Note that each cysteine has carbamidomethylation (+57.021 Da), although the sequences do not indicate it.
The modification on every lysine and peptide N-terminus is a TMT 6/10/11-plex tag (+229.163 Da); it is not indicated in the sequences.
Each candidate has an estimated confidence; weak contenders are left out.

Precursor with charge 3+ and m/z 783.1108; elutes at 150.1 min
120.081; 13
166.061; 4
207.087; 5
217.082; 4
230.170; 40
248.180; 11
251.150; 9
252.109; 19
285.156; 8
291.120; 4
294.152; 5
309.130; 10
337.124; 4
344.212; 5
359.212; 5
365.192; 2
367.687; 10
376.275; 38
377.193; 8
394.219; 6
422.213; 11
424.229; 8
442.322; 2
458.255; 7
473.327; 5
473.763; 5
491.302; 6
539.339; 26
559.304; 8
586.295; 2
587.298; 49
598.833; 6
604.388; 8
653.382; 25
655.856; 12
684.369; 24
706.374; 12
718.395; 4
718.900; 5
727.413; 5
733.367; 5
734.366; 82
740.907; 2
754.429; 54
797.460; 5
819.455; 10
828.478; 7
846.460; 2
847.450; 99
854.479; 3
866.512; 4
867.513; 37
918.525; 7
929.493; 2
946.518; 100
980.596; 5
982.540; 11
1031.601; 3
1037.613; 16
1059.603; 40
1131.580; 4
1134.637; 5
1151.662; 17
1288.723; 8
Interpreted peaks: y1 376.275 | y2 539.339 | y3 653.382 | y4 754.429 | y5 867.513 | y6 980.596 | y7 1037.613 | y8 1151.662 | y9 1288.723 | b1 344.212 | b2 458.255 | b3 587.298 | b4 734.366 | b5 847.450 | b6 946.518 | b7 1059.603 | b8(2+) 598.833 | b9(2+) 655.856 | b10(2+) 684.369 | b11(2+) 740.907 | y8-NH3 1134.637 | b6-NH3 929.493 | a3 559.304 | a4 706.374 | a5 819.455 | a6 918.525 | a7 1031.601 | internal-IH 251.150 | internal-HN 252.109 | internal-NGI 285.156 | internal-HNG 309.130 | internal-IHN 365.192 | internal-IHNG 422.213 | imm. F 120.081 | tag ion 230.170
ID: NNEFIVIHNGIITNYK
How sure: 99%
Modifications: only the fixed ones
Calculated mass: 2346.3102 Da
Matched intensity: 84%
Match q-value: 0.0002
Organism: Homo sapiens
Neutral mass: 2346.311 Da

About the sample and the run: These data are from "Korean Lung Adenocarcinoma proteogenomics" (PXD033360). Derived from Homo sapiens. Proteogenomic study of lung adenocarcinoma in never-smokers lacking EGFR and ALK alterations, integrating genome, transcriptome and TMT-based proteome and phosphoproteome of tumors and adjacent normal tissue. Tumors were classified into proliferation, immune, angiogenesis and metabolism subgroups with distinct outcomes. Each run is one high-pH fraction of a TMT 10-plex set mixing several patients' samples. Proteins were subjected to digestion with trypsin. Instrument: Q Exactive, HCD.